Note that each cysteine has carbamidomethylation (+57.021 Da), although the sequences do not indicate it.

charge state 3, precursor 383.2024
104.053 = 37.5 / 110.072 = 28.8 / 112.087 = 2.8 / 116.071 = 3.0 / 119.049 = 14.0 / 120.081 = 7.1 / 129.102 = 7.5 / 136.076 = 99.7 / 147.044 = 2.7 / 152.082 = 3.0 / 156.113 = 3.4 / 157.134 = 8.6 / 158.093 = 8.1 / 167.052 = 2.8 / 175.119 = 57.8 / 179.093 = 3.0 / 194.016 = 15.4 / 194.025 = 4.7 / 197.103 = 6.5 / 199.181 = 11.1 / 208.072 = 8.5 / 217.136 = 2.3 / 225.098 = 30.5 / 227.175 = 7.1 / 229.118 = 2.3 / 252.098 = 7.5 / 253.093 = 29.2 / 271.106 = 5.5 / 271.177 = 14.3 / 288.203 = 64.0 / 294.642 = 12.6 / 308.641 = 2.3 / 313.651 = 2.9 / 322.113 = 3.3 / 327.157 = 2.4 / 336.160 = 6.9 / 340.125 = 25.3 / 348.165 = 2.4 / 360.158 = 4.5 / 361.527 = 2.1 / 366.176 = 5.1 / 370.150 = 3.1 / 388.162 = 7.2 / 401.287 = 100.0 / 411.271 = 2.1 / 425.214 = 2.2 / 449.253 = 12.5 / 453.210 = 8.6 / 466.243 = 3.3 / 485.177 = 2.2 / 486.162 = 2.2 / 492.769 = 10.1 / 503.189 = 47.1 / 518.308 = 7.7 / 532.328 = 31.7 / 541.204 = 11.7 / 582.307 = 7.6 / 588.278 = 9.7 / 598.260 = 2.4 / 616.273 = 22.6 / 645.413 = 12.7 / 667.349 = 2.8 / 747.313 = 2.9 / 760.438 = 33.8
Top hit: YSHDLMLLR (confident)
PTMs: none | Molecular formula: C51H82N14O14S | Explained intensity: 82% | Backbone bonds with an ion: 8 of 8 | Precursor neutral mass: 1146.585 Da
Assignments: y3 = 401.287, immonium Y = 136.076, y2 = 288.203, y1 = 175.119, b4 = 503.189, immonium M = 104.053, y6 = 760.438, y4 = 532.328, SH internal = 225.098, HD internal = 253.093, immonium H = 110.072, SHD internal = 340.125, b5 = 616.273, y2-NH3 = 271.177, y5 = 645.413, y7++ = 449.253, LL-CO internal = 199.181, y8++ = 492.769, a5 = 588.278, SHDL internal = 453.210, y1-NH3 = 158.093, b4++ = 252.098, b3 = 388.162, LL internal = 227.175, SH-CO internal = 197.103, HDL internal = 366.176, DLM internal = 360.158, SHD-H2O internal = 322.113, b3-H2O = 370.150, b6 = 747.313, immonium R-NH3 = 112.087, b5-H2O = 598.260, b5++ = 308.641, DL internal = 229.118, b4-H2O = 485.177

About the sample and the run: Sample from Homo sapiens. The sample: material: saliva; clinical group: healthy; fraction: 6. Fragmentation by HCD.